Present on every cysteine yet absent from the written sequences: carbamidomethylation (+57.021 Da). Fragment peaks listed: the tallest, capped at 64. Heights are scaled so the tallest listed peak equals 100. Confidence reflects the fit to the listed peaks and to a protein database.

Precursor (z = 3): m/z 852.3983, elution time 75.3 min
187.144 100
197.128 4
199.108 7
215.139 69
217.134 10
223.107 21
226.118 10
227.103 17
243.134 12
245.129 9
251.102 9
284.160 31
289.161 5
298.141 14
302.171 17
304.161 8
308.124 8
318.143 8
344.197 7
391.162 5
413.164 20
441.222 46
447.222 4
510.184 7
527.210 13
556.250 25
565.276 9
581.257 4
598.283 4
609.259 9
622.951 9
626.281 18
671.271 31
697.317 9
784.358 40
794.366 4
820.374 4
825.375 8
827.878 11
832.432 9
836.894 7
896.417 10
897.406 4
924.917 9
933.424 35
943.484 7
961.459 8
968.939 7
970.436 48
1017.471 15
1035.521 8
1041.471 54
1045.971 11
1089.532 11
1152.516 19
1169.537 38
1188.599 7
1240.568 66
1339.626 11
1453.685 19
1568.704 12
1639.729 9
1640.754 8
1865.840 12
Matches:
1. TLSYGPAPEADNVAQAWLDDHER | 99%
PTMs: none; Molecular formula: C111H163N31O39; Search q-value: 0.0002; Neutral mass: 2554.173 Da; Residues the ladder does not order: T1-L2, P8-E9, E22-R23
Ions assigned: a2 = 187.14, b2-H2O = 197.13, int(PE-CO) = 199.11, b2 = 215.14, int(SY-CO) = 223.11, int(GPA) = 226.12, int(PE) = 227.10, int(SY) = 251.10, b3-H2O = 284.16, int(APE) = 298.14, b3 = 302.17, y2 = 304.16, int(SYG) = 308.12, int(YGP) = 318.14, int(PEAD) = 413.16, y3 = 441.22, b4-H2O = 447.22, int(PEADN) = 527.21, y4 = 556.25, int(PAPEAD) = 581.26, int(PEADNV) = 626.28, y5 = 671.27, y6 = 784.36, y14^2 = 820.37, y16-NH3^2 = 924.92, y16^2 = 933.42, y17^2 = 968.94, y7 = 970.44, y18^2 = 1017.47, y8 = 1041.47, y19^2 = 1045.97, y9-NH3 = 1152.52, y9 = 1169.54, y10 = 1240.57, y11 = 1339.63, y12 = 1453.69, y13 = 1568.70, y14 = 1639.73, y16 = 1865.84

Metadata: The biological source of the sample is Dreissena polymorpha. Digestion protease: trypsin. The instrument was Q Exactive HF.